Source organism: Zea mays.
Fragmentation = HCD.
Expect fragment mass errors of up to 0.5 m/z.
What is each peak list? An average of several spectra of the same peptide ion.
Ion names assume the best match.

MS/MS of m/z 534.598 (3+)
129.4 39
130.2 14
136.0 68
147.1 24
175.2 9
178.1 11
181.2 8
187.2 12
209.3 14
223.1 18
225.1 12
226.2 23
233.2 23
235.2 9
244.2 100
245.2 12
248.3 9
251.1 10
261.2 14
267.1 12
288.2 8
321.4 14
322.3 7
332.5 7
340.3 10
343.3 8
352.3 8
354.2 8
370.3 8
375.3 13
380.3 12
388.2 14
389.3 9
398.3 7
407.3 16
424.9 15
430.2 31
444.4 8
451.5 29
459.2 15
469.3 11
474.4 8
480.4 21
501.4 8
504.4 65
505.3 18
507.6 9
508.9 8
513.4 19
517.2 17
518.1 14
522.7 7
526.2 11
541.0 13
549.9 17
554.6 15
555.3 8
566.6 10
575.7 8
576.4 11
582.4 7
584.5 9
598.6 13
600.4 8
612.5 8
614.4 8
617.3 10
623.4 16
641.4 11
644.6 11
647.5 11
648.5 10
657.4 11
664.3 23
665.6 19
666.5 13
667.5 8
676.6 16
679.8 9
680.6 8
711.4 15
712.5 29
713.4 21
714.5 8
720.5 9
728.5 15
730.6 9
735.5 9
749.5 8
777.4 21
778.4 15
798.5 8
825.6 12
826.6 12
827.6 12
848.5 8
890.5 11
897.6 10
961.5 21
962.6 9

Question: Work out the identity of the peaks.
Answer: y1 +K at 147.1; y2 +P at 244.2; y3 +Y at 407.3; y4 +P at 504.4; y5 +H at 641.4; y6 +A at 712.5; y7 +L at 825.6; y11++ at 676.6; b2 +YS at 251.1; b3 +H at 388.2; b4 +E at 517.2; b5 +M[+15.9949] at 664.3; b6 +I at 777.4; b7 +L at 890.5; b8 +A at 961.5; b9++ +H at 549.9; b10++ +P at 598.6; b12++ +YP at 728.5; y1-NH3 at 130.2; y2-H2O at 226.2; y5-H2O at 623.4; b2-H2O at 233.2; a2 at 223.1; Imm-Y at 136.0; y4 13C at 505.3; b8 13C at 962.6

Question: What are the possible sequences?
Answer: YSHEM[+15.9949]ILAHPYPK, 0.99

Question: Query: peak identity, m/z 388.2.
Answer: At m/z 388.2: b3, corresponding to the first 3 residues (YSH), charge 1+.

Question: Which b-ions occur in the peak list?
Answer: b2, b3, b4, b5, b6, b7, b8, b9, b10 and b12.

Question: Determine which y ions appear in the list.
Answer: y1, y2, y3, y4, y5, y6, y7 and y11.